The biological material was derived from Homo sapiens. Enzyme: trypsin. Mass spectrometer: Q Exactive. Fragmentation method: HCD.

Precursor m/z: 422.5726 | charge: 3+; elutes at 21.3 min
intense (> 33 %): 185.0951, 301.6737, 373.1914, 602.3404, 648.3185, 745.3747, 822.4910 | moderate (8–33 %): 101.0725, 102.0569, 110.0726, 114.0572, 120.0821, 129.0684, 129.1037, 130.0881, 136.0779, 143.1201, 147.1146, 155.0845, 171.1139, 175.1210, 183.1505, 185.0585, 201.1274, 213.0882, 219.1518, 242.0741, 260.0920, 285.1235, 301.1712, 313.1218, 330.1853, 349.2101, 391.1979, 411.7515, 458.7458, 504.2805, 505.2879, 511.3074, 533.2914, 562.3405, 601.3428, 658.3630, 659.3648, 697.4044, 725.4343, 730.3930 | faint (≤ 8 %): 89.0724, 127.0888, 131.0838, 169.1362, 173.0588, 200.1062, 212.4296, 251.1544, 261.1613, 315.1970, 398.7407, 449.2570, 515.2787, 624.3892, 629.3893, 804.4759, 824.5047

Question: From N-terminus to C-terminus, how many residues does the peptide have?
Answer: The peptide has 12 residues.

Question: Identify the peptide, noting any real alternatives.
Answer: LGDSAPTLHLNK
Certainty: 0.99
Lower-ranked matches: -

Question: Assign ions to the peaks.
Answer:
* 822.49 = y7
* 411.75 = y7^2
* 147.11 = y1
* 129.10 = y1-H2O
* 171.11 = b2
* 110.07 = H immonium
* 130.09 = y1-NH3
* 143.12 = a2
* 511.31 = y4
* 725.43 = y6
* 261.16 = y2
* 804.48 = y7-H2O
* 131.08 = y2^2
* 624.39 = y5

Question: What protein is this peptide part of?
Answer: Arf-GAP domain and FG repeat-containing protein 1 (AGFG1, P52594), residues 164 to 175.

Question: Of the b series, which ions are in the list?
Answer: b2.

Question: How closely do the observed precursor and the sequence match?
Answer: The theoretical m/z is 422.5665, which gives an error of +14.5 ppm.